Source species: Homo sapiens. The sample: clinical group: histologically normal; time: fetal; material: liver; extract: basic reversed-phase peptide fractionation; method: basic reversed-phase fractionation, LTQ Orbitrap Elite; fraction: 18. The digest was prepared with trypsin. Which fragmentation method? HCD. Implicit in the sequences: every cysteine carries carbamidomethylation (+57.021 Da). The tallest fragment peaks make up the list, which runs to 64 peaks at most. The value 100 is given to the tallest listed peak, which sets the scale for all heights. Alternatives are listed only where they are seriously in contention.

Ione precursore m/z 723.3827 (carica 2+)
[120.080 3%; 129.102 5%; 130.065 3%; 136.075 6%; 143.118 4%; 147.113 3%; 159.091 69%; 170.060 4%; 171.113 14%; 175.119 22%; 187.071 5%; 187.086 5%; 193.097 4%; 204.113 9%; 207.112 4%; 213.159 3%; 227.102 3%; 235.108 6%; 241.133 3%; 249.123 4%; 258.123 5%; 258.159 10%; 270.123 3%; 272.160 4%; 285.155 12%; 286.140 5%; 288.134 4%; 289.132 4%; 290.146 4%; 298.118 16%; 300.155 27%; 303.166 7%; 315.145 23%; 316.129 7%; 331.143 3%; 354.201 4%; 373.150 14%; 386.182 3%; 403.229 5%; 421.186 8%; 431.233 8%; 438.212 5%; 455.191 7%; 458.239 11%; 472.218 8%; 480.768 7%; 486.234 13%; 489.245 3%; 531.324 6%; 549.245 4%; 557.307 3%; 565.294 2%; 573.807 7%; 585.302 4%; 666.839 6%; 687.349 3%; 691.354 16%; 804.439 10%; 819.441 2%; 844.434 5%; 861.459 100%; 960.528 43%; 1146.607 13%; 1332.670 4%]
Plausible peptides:
#1 LGEWVGLCKIDR, near certain, 99%
PTMs: only the fixed ones | Cleavages seen: 11 of 11 | Measured neutral mass: 1444.751 Da
Labelled peaks:
| m/z | ion |
|---|---|
| 175.119 | y1 |
| 290.146 | y2 |
| 403.229 | y3 |
| 531.324 | y4 |
| 691.354 | y5 |
| 804.439 | y6 |
| 861.459 | y7 |
| 431.233 | y7++ |
| 960.528 | y8 |
| 480.768 | y8++ |
| 1146.607 | y9 |
| 573.807 | y9++ |
| 1332.670 | y11 |
| 666.839 | y11++ |
| 171.113 | b2 |
| 300.155 | b3 |
| 486.234 | b4 |
| 585.302 | b5 |
| 844.434 | y7-NH3 |
| 565.294 | y9-NH3++ |
| 143.118 | a2 |
| 272.160 | a3 |
| 458.239 | a4 |
| 557.307 | a5 |
| 187.071 | internal GE |
| 288.134 | internal EW-CO |
| 289.132 | internal CK |
| 298.118 | internal EW-H2O |
| 316.129 | internal EW |
| 331.143 | internal GLC |
| 373.150 | internal GEW |
| 472.218 | internal GEWV |
| 159.091 | Imm-W |